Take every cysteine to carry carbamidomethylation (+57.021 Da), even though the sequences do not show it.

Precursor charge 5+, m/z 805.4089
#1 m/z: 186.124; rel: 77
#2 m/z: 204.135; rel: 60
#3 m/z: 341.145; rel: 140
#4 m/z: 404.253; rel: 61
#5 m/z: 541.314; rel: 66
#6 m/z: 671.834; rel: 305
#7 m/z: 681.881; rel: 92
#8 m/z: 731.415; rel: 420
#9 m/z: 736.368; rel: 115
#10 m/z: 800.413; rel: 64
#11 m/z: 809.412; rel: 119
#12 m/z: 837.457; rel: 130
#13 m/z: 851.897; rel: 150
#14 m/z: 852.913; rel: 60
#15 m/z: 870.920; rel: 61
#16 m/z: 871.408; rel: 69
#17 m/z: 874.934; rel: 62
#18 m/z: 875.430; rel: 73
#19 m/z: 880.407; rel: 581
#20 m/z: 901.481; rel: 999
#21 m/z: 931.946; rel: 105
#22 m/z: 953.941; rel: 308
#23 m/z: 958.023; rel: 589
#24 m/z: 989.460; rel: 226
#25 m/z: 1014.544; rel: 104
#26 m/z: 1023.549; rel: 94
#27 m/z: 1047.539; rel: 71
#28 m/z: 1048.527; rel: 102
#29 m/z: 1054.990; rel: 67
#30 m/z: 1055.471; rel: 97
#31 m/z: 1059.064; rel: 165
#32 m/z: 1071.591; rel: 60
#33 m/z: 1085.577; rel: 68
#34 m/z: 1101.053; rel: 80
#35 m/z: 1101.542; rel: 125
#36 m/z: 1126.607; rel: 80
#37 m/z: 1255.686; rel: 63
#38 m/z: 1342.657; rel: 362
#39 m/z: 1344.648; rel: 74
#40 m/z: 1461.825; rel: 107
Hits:
1. ATGKPPQYIAVHVVPDQLMAFGGSSEPCALCSLHSIGK	high, 90%
Elemental formula: C177H280N48O53S3 | Monoisotopic mass: 4021.9852 Da | Mass error: +5.7 ppm | Species: Homo sapiens | Measured neutral mass: 4022.008 Da | Order not fixed by the main ion series: A1-V11, H12-V13, P15-D16, G23-S25, P27-C28, L30-L33, S35-I36, G37-K38
Annotated peaks: 204.135 -> y(2); 404.253 -> y(4); 541.314 -> y(5); 1014.544 -> y(9); 1085.577 -> y(10); 1342.657 -> y(12); 671.834 -> y(12)²⁺; 736.368 -> y(13)²⁺; 851.897 -> y(16)²⁺; 880.407 -> y(17)²⁺; 953.941 -> y(18)²⁺; 989.460 -> y(19)²⁺; 1054.990 -> y(20)²⁺; 1126.607 -> b(11); 681.881 -> b(13)²⁺; 1461.825 -> b(14); 731.415 -> b(14)²⁺; 837.457 -> b(16)²⁺; 901.481 -> b(17)²⁺; 958.023 -> b(18)²⁺; 1023.549 -> b(19)²⁺; 1059.064 -> b(20)²⁺; 186.124 -> y(2)-H2O; 871.408 -> y(17)-H2O²⁺; 341.145 -> internal PDQ

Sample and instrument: The biological material was derived from Homo sapiens. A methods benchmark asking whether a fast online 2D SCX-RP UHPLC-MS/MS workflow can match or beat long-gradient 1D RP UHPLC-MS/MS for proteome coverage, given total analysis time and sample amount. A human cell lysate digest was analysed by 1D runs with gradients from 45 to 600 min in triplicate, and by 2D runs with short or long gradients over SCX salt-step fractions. Sample conditions: run type: fraction series; material: cell lysate tryptic digest; method: 2D SCX-RP UHPLC-MS/MS, long gradients; fraction: SCX 500 mM salt step. Ions fragmented via HCD.